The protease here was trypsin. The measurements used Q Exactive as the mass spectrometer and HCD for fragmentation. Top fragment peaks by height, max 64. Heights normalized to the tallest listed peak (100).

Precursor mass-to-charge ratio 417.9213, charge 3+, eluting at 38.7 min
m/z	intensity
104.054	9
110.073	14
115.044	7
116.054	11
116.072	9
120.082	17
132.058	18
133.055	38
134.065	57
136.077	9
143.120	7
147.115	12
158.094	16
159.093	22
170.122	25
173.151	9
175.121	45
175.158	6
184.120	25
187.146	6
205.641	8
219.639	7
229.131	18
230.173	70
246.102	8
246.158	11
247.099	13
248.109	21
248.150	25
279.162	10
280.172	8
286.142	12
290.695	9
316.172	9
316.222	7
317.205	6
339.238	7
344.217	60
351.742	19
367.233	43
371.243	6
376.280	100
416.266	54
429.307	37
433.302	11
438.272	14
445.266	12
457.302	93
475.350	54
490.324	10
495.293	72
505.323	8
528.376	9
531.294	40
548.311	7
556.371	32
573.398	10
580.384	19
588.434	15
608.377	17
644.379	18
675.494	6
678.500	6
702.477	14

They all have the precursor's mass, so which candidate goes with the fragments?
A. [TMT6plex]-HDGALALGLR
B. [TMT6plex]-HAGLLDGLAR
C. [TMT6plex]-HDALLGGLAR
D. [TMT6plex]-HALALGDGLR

B
How many b and y ions does each candidate match? 3 for A, 12 for B, 5 for C and 5 for D.

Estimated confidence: 0.99
Annotated peaks: immonium H 110.073, y1-NH3 158.094, y1 175.121, b1(2+) 184.120, b2(2+) 219.639, y2-NH3 229.131, tag ion 230.173, y2 246.158, b3(2+) 248.150, LDG internal 286.142, a1 339.238, b1 367.233, y4 416.266, b2 438.272, b3 495.293, y5 531.294, a4 580.384, b4 608.377, y6 644.379